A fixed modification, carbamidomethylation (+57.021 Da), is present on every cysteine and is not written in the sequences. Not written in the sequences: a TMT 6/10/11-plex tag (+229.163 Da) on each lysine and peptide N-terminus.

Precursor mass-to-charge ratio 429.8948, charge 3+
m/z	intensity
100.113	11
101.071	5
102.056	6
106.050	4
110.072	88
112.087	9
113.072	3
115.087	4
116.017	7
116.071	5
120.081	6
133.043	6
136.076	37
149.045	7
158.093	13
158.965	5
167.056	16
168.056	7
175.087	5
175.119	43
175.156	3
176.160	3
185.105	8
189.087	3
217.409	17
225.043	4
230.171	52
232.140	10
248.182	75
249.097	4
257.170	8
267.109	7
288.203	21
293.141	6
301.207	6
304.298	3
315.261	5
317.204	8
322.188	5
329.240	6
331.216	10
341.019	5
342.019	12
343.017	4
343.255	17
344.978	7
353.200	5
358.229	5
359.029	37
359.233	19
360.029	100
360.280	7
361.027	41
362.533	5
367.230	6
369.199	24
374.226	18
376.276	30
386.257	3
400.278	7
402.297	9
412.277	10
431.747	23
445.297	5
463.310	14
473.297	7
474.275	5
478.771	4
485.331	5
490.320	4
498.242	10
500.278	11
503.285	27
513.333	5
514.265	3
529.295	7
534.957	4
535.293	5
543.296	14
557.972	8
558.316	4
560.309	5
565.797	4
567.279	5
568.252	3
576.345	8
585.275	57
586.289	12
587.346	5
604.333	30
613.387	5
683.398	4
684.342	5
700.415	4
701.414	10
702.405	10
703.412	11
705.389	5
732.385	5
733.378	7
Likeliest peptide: ICTVSEHGR [secure, 99%]
Modified residues: only the fixed ones | Calculated monoisotopic mass: 1286.6604 Da | Precursor error: +1.7 ppm | Matched intensity: 33% | Backbone bonds with an ion: 8 of 8 | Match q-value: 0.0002 | Neutral mass: 1286.663 Da | Residues the ladder does not order: none
Peak annotations: 175.119 is y1+ +R | 232.140 is y2+ +G | 369.199 is y3+ +H | 185.105 is y3++ | 498.242 is y4+ +E | 585.275 is y5+ +S | 293.141 is y5++ | 684.342 is y6+ +V | 343.255 is b1+ +I | 503.285 is b2+ +C | 604.333 is b3+ +T | 158.093 is y1-NH3+ | 568.252 is y5-NH3+ | 315.261 is a1+ | 102.056 is imm(E) | 110.072 is imm(H) | 112.087 is imm(R-NH3) | 133.043 is imm(C(cam)) | 230.171 is whole tag

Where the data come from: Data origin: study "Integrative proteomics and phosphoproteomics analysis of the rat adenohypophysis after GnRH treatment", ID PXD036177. Origin (species): Rattus norvegicus. Conditions of this sample: material: adenohypophysis; multiplexed conditions: negative control and GnRH (gonadorelin) treated. The proteins underwent trypsin digestion. Fragment spectra were generated by HCD and measured on Q Exactive HF.